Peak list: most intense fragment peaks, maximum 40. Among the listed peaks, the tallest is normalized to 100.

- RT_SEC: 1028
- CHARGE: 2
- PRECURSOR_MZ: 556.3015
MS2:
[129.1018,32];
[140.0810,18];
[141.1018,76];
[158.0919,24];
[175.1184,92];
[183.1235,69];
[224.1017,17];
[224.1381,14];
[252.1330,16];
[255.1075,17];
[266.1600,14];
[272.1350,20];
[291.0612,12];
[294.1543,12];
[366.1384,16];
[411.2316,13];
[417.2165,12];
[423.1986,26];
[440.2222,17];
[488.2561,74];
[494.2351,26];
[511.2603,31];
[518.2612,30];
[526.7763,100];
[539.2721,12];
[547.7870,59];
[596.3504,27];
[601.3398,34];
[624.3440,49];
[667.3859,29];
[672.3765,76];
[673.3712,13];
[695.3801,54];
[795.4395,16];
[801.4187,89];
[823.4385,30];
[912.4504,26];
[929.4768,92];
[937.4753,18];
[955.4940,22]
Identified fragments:
158.0919  y1-NH3
175.1184  y1
183.1235  b1
272.1350  y2-NH3
294.1543  b2-NH3
417.2165  y3
423.1986  b3-NH3
440.2222  b3
488.2561  y4
494.2351  b4-NH3
511.2603  b4
547.7870  precursor-NH3++
596.3504  a5
601.3398  y5
624.3440  b5
667.3859  a6
672.3765  y6
695.3801  b6
795.4395  a7
801.4187  y7
823.4385  b7
912.4504  y8-NH3
929.4768  y8
937.4753  b8
Ranking: {"(+26)-RQEAIAQNR": 0.90}
Modifications: an acetaldehyde adduct on the N-terminus | Monoisotopic mass: 1110.5894 Da | Error: -0.9 ppm | Intensity explained: 70% | Protein: Pre-mRNA-processing-splicing factor 8 (PRPF8, Q6P2Q9) | Observed mass: 1110.588 Da | Order not shown by the fragments: none

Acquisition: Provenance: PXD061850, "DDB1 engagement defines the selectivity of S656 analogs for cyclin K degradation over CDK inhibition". The material is from Homo sapiens. Recorded for this sample: strain: OCI-AML5; material: cells. Protein cleavage by trypsin. Run on Q Exactive HF, fragmented with HCD.